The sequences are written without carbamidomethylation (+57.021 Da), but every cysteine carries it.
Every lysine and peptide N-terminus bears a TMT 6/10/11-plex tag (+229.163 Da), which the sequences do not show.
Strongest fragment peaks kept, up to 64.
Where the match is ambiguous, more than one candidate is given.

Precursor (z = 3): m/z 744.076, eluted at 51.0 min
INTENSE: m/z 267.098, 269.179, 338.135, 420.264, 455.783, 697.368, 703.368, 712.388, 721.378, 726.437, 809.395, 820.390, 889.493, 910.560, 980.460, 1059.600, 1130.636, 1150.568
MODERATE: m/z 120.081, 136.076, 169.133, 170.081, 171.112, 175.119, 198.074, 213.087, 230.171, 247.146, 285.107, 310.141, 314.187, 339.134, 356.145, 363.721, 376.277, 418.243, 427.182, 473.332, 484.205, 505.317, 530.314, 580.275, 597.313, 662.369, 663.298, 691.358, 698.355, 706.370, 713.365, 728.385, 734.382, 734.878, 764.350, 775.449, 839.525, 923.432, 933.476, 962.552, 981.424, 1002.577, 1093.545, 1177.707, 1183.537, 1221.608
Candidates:
#1 AASAPVIAVAGLGNPDQFFR (secure)
Chemical formula: C99[13C]4H161N26[15N]O28; Monoisotopic mass: 2229.2109 Da; Intensity explained: 25%; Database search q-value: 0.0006; From protein: Dipeptidyl peptidase 2 (Dpp7, Q9EPB1); Taxon: Rattus norvegicus; Cleavage: one end was not made by the enzyme; Residues whose order the peaks leave open: A1-A4, P5-V6, P15-D16, Q17-F19
Ion assignments: 120.08: immonium F, 175.12: y1, 230.17: cleaved tag, 530.31: b4, 597.31: y4, 726.44: b6, 809.40: y6, 839.53: b7, 910.56: b8, 923.43: y7, 980.46: y8, 1093.55: y9, 1150.57: y10, 1221.61: y11

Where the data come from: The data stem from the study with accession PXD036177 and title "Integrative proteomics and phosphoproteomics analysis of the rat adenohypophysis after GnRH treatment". The biological material was derived from Rattus norvegicus. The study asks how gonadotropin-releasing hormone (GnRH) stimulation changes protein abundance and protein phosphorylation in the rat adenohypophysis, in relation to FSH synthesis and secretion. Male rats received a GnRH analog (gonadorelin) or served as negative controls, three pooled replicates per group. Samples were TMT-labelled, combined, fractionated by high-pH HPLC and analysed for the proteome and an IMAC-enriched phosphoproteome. Enzymatic digestion was performed using trypsin. Fragment spectra were generated by HCD and measured on Q Exactive HF.